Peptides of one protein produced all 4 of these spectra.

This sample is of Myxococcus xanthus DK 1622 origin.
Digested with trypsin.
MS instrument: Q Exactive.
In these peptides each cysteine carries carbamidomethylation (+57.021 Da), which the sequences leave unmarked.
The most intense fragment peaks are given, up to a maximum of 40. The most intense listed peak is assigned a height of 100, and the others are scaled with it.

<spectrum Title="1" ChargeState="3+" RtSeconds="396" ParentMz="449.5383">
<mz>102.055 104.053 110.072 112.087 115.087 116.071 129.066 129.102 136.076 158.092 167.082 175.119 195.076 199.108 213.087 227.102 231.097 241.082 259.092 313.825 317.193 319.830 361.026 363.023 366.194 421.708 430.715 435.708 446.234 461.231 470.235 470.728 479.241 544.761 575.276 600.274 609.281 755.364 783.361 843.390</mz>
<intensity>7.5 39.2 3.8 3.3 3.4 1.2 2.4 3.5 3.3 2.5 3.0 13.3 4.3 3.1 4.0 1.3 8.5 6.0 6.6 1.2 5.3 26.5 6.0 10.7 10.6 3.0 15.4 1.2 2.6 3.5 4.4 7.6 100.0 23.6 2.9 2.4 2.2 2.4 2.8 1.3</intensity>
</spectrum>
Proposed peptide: EEMPEREEAAR - 99%
Assignments: {"479.241": "y8^2", "104.053": "immonium M", "319.830": "y8^3", "544.761": "y9^2", "430.715": "y7^2", "175.119": "y1", "366.194": "y6^2", "231.097": "a2", "470.728": "y8-17^2", "102.055": "a1", "259.092": "b2", "241.082": "b2-18", "317.193": "y3", "470.235": "y8-18^2", "112.087": "immonium R-17", "199.108": "internal-PE-28", "421.708": "y7-18^2", "575.276": "y5", "446.234": "y4", "158.092": "y1-17", "600.274": "y10-18^2", "609.281": "y10^2", "227.102": "internal-PE", "843.390": "y7-17"}

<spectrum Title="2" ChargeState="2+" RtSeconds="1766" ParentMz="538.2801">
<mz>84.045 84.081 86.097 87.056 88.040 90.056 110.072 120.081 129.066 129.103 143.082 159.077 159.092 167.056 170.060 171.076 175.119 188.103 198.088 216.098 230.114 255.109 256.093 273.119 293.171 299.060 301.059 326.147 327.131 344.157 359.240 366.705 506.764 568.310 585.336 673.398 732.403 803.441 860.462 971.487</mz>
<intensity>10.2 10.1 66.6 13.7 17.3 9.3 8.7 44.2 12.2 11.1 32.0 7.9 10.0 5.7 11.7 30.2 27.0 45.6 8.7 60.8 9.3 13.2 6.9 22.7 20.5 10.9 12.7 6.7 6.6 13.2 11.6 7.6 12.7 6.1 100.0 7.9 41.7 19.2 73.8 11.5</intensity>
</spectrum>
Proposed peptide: NTGAFPEIAR - 99%
Assignments: {"585.336": "y5", "860.462": "y8", "86.097": "immonium L/I", "216.098": "b2", "188.103": "a2", "120.081": "immonium F", "732.403": "y6", "175.119": "y1", "273.119": "b3", "293.171": "y5^2", "803.441": "y7", "87.056": "a1", "255.109": "b3-18", "344.157": "b4", "129.066": "internal-GA", "359.240": "y3", "84.045": "immonium E-18", "230.114": "internal-TGA", "198.088": "b2-18", "159.077": "internal-TG", "366.705": "y6^2", "256.093": "b3-17", "326.147": "b4-18", "327.131": "b4-17", "568.310": "y5-17"}

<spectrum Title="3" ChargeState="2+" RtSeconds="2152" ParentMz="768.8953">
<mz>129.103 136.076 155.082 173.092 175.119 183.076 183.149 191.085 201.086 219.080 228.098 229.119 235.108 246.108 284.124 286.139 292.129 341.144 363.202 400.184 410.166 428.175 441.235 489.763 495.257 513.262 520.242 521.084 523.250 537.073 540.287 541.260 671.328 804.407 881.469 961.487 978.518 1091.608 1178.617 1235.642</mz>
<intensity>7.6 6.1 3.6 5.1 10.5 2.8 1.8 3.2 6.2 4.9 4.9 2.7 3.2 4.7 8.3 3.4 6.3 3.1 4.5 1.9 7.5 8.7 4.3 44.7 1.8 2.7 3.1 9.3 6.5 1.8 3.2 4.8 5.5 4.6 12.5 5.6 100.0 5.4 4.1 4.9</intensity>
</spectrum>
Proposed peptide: EATGSLPPIMEVHR - 99%
Assignments: {"978.518": "y8", "489.763": "y8^2", "881.469": "y7", "175.119": "y1", "428.175": "b5-18", "284.124": "b3-18", "201.086": "b2", "961.487": "y8-17", "671.328": "y5", "1091.608": "y9", "173.092": "a2", "228.098": "internal-TGS-18", "1235.642": "y11", "541.260": "b6-18", "246.108": "internal-TGS", "441.235": "y7^2", "1178.617": "y10", "540.287": "y4", "341.144": "b4-18", "183.076": "b2-18", "229.119": "internal-EV"}

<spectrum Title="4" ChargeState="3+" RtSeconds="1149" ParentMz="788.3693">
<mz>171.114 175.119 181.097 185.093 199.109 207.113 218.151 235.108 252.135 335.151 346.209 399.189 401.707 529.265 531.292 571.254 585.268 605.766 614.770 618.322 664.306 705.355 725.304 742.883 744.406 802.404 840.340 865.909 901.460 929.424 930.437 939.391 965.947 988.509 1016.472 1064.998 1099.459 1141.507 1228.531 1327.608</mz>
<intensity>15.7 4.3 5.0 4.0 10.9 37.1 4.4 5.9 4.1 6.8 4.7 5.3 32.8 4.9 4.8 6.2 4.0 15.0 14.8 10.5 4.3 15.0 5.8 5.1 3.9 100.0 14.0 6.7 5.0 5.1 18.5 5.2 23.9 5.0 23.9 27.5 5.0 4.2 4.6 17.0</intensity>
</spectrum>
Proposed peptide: AYPTAEMDRQPDSVPSSGQGAAK - 99%
Assignments: {"802.404": "y9", "207.113": "a2", "401.707": "y9^2", "1064.998": "y21^2", "965.947": "y19^2", "1016.472": "y20^2", "930.437": "y18^2", "171.114": "internal-PT-28", "705.355": "y8", "199.109": "internal-PT", "618.322": "y7", "865.909": "y17^2", "235.108": "b2", "399.189": "internal-PTAE", "742.883": "y15^2", "901.460": "y10", "181.097": "internal-PT-18", "988.509": "y11", "531.292": "y6", "346.209": "y4", "218.151": "y2", "185.093": "internal-PS"}

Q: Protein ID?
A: Lipoprotein (MXAN_5848, Q1D038).

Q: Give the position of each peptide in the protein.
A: EATGSLPPIMEVHR (104-117), NTGAFPEIAR (130-139), EEMPEREEAAR (173-183), AYPTAEMDRQPDSVPSSGQGAAK (254-276).

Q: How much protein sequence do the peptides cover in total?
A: Covered: 58 of 287 residues = 20%.